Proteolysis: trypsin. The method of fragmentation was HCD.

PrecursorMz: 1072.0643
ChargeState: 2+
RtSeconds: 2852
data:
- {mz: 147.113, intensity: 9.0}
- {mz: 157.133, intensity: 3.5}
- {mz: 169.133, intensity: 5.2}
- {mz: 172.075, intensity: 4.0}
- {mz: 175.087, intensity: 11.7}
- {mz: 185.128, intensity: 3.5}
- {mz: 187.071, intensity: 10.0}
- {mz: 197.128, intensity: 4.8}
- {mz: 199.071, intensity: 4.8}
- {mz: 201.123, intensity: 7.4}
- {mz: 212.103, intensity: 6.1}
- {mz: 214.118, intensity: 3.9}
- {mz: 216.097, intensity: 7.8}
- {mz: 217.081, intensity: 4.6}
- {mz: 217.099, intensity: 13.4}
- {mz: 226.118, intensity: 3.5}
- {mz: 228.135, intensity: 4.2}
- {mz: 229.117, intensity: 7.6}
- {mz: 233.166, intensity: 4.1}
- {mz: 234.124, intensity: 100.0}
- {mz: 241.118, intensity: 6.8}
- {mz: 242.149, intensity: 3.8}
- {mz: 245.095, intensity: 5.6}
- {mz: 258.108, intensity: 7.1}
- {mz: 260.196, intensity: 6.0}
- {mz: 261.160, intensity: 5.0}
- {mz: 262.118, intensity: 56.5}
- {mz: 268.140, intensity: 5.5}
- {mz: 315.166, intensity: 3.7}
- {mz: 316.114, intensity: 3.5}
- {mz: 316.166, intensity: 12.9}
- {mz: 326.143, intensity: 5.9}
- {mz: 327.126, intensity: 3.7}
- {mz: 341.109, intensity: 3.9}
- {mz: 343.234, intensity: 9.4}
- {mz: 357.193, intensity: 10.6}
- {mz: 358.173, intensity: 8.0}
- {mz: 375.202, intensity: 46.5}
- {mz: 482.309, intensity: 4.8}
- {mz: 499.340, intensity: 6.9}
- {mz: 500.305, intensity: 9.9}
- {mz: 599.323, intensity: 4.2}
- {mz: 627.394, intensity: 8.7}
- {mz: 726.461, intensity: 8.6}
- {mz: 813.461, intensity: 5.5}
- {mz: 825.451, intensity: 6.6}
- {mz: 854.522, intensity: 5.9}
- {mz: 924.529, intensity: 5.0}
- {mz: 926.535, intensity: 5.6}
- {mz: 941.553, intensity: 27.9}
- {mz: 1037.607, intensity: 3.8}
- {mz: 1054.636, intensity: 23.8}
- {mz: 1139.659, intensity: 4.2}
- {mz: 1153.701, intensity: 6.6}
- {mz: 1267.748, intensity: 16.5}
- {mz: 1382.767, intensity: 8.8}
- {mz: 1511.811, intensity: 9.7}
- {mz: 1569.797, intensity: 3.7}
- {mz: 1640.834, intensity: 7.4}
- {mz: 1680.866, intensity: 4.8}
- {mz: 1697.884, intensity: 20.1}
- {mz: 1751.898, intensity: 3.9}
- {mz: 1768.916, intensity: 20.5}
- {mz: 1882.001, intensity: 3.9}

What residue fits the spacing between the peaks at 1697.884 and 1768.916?
The interval measures 71.032 and matches alanine (A), residue mass 71.037.

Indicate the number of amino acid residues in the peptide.
19 residues in total.

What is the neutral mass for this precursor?
2142.114 Da [(m/z − 1.00728) × 2].

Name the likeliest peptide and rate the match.
NFLAGEEDNVISQVQRPVK
Probability correct: 0.99
Lower-ranked matches: none close

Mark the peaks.
- a2, 234.12
- b2, 262.12
- b3, 375.20
- y8, 941.55
- y9, 1054.64
- y16, 1768.92
- y15, 1697.88
- y11, 1267.75
- b3-H2O, 357.19
- internal GE, 187.07
- y13, 1511.81
- y3, 343.23
- y1, 147.11
- y12, 1382.77
- y5, 627.39
- y6, 726.46
- b3-NH3, 358.17
- internal SQ, 216.10
- internal IS, 201.12
- internal AGE, 258.11
- y10, 1153.70
- y7, 854.52
- b2-NH3, 245.10
- internal PV-CO, 169.13
- internal FL, 261.16
- y8-NH3, 924.53
- y4-NH3, 482.31
- internal PV, 197.13
- y15-NH3, 1680.87
- internal QV, 228.14
- internal FL-CO, 233.17
- y17, 1882.00
- y16-NH3, 1751.90
- internal NV, 214.12
- internal LAG, 242.15
- y9-NH3, 1037.61
- internal SQV, 315.17
- internal GEE, 316.11
- internal LA, 185.13
- internal LA-CO, 157.13

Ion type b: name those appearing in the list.
b2 and b3.

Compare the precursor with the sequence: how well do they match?
theoretical_mz=1072.0607; error=+3.3 ppm.

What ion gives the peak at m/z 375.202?
m/z 375.202 represents b3, namely the first 3 residues (NFL), charge 1+.